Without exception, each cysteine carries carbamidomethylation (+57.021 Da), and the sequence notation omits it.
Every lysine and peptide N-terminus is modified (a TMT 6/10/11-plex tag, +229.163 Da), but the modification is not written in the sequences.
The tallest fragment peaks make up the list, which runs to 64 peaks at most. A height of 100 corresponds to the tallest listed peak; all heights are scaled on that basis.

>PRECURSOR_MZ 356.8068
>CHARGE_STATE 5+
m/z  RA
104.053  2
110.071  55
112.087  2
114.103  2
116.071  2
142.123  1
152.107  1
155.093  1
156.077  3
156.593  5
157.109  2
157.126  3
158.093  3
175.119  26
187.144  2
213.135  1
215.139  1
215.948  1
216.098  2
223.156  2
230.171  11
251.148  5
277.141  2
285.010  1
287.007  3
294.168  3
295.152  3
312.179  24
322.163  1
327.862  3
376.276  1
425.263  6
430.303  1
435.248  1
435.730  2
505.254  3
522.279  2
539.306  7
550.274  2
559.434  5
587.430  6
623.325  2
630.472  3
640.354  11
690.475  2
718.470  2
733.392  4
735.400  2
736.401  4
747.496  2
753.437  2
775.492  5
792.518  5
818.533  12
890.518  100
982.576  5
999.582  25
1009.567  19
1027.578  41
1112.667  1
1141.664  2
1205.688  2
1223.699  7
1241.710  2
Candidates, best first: {"KMGDHLTNLHR": "secure, 99%"}
PTMs: only the fixed ones
Formula: C71[13C]8H132N22[15N]2O20S
Calculated mass: 1778.9980 Da
Error: -0.2 ppm
Share of listed intensity explained: 84%
Cleavages seen: 10 of 10
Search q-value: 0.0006
Observed mass: 1778.998 Da
Order not shown by the fragments: none
Identified fragments: 104.053 (imm. M); 110.071 (imm. H); 112.087 (imm. R-NH3); 156.593 (y2++); 157.109 (y1-H2O+); 158.093 (y1-NH3+); 175.119 (y1+); 187.144 (int. LT-CO); 213.135 (y3++); 215.139 (int. LT); 216.098 (int. TN); 223.156 (int. HL-CO); 230.171 (intact tag); 251.148 (int. HL); 294.168 (y2-H2O+); 295.152 (y2-NH3+); 312.179 (y2+); 425.263 (y3+); 522.279 (y4-NH3+); 539.306 (y4+); 559.434 (a1+); 587.430 (b1+); 623.325 (y5-NH3+); 640.354 (y5+); 690.475 (a2+); 718.470 (b2+); 747.496 (a3+); 753.437 (y6+); 775.492 (b3+); 890.518 (b4+); 999.582 (a5+); 1009.567 (b5-H2O+); 1027.578 (b5+); 1223.699 (b7-H2O+); 1241.710 (b7+)

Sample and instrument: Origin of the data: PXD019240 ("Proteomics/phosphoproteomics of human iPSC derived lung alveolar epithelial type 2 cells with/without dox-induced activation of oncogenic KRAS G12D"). Sample organism: Homo sapiens. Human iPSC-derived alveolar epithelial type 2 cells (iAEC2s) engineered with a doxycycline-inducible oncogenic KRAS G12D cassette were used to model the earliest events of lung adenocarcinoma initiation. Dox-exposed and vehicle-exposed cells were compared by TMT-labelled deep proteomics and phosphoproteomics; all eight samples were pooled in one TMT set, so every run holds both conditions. The sample: strain: iPSC line with NKX2-1 GFP and SFTPC tdTomato reporters; material: iPSC-derived alveolar epithelial type 2 cells; genotype: doxycycline-inducible KRAS G12D in AAVS1; extract: whole proteome; tmt mix: doxycycline vs vehicle. Enzymatic digestion was performed using trypsin. MS instrument: Q Exactive HF-X. Note that fragments of known charge are reported as if singly charged.